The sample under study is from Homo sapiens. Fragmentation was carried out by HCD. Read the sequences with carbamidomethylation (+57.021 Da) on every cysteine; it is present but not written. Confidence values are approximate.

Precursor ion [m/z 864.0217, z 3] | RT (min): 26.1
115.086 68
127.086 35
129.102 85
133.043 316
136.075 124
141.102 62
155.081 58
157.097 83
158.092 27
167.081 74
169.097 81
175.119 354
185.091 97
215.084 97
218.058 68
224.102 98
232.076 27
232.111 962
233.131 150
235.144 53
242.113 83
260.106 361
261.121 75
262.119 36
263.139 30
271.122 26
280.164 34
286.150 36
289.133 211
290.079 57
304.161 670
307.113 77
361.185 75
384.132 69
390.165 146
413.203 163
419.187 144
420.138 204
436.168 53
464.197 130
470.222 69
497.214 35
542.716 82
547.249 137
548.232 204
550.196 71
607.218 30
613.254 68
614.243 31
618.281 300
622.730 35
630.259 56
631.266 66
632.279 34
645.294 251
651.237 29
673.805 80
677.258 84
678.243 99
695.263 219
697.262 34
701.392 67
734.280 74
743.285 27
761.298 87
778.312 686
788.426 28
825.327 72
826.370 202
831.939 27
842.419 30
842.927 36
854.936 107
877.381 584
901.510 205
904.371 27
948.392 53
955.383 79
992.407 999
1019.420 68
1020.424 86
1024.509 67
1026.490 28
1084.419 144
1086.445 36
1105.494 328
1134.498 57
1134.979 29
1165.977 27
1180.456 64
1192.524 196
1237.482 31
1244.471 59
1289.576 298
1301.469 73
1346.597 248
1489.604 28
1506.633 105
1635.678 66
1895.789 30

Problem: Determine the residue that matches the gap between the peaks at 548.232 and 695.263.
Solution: Taking the difference yields 147.031, in agreement with methionine (M) with oxidation, residue mass 147.035.

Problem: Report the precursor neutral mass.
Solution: 2589.043 Da, obtained as 3 × (m/z − 1.00728).

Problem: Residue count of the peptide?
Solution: It contains 21 residues.

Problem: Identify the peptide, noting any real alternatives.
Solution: CVCKM(ox)PYECGPSLDVCAQDER [confident, 99%]

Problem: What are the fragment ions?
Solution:
m/z 175.119: y1
m/z 304.161: y2
m/z 419.187: y3
m/z 547.249: y4
m/z 618.281: y5
m/z 778.312: y6
m/z 877.381: y7
m/z 992.407: y8
m/z 1105.494: y9
m/z 1192.524: y10
m/z 1289.576: y11
m/z 645.294: y11++
m/z 1346.597: y12
m/z 673.805: y12++
m/z 1506.633: y13
m/z 1635.678: y14
m/z 1895.789: y16
m/z 948.392: y16++
m/z 1165.977: y19++
m/z 260.106: b2
m/z 420.138: b3
m/z 548.232: b4
m/z 695.263: b5
m/z 955.383: b7
m/z 1084.419: b8
m/z 542.716: b8++
m/z 622.730: b9++
m/z 1301.469: b10
m/z 651.237: b10++
m/z 743.285: b12++
m/z 1086.445: b18++
m/z 158.092: y1-NH3
m/z 286.150: y2-H2O
m/z 1489.604: y13-NH3
m/z 631.266: b5-CH4SO
m/z 677.258: b5-H2O
m/z 678.243: b5-NH3
m/z 1020.424: b8-CH4SO
m/z 1180.456: b9-CH4SO
m/z 1237.482: b10-CH4SO
m/z 734.280: b12-H2O++
m/z 133.043: a1
m/z 232.111: a2
m/z 127.086: internal-GP-CO
m/z 155.081: internal-GP
m/z 157.097: internal-PS-CO
m/z 167.081: internal-PS-H2O
m/z 185.091: internal-PS
m/z 218.058: internal-CG
m/z 224.102: internal-GPS-H2O
m/z 232.076: internal-CA
m/z 242.113: internal-GPS
m/z 261.121: internal-PY
m/z 289.133: internal-CK
m/z 290.079: internal-EC
m/z 390.165: internal-PYE
m/z 413.203: internal-PSLD
m/z 436.168: internal-CKM(ox)
m/z 550.196: internal-PYEC
m/z 607.218: internal-PYECG
m/z 136.075: Imm-Y
Apparently also in the isolation window: VYYREDLSPSITQR (2+), giving b2 263.139, y6 701.392, y7 788.426, b6 826.370, y8 901.510, b8 1026.490